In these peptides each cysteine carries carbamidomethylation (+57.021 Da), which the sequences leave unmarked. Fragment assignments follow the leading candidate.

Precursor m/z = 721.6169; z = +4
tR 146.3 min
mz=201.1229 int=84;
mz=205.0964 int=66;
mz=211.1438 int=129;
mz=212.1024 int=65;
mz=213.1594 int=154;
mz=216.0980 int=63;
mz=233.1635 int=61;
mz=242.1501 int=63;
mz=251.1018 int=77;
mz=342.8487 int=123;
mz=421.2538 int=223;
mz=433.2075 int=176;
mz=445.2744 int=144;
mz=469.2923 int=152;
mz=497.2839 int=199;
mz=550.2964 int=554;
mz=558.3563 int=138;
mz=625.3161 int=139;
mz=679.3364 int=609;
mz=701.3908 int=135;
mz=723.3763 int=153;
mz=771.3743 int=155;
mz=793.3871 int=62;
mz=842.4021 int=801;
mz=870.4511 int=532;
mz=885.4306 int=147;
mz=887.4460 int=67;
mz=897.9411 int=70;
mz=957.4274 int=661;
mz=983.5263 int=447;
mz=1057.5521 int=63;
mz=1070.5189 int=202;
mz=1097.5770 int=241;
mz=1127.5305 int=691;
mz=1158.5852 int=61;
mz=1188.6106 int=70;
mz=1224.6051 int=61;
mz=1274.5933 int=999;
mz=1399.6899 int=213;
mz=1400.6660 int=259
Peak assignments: 205.0964 int(FG) | 211.1438 int(PL) | 212.1024 int(NP) | 213.1594 b2 | 216.0980 int(TN) | 421.2538 y3 | 433.2075 int(FGLD) | 469.2923 a4 | 497.2839 b4 | 550.2964 y4 | 679.3364 y5 | 723.3763 b6 | 842.4021 y6 | 870.4511 b7 | 885.4306 y15-NH3++ | 957.4274 y7 | 983.5263 b8 | 1070.5189 y8 | 1097.5770 b9 | 1127.5305 y9 | 1158.5852 b20-H2O++ | 1274.5933 y10 | 1399.6899 b12
Candidates, best first:
1. VIFHPEFLNSTNPLFGLDYEEFVR 0.99
Modified residues: none
Molecular formula: C137H195N31O38
Calculated mass: 2882.4279 Da
Precursor mass error: +3.7 ppm
From protein: Glycogen [starch] synthase (MEDL_19582, A0A8S3RBC4)
Taxon: Mytilus edulis
Precursor neutral mass: 2882.438 Da
Stretches of unproven order: V1-I2, F3-H4, P5-E6, S10-N12, P13-L14, F22-R24

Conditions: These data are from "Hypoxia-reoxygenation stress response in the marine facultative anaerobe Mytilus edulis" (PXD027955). Derived from Mytilus edulis. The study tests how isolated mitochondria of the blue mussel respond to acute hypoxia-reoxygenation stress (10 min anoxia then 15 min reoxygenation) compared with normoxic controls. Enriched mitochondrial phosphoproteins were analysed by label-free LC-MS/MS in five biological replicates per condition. The sample: material: digestive gland mitochondria; extract: phosphoprotein enrichment; treatment: hypoxia-reoxygenation (10 min anoxia, 15 min reoxygenation). enzyme=trypsin. The instrument used was Q Exactive.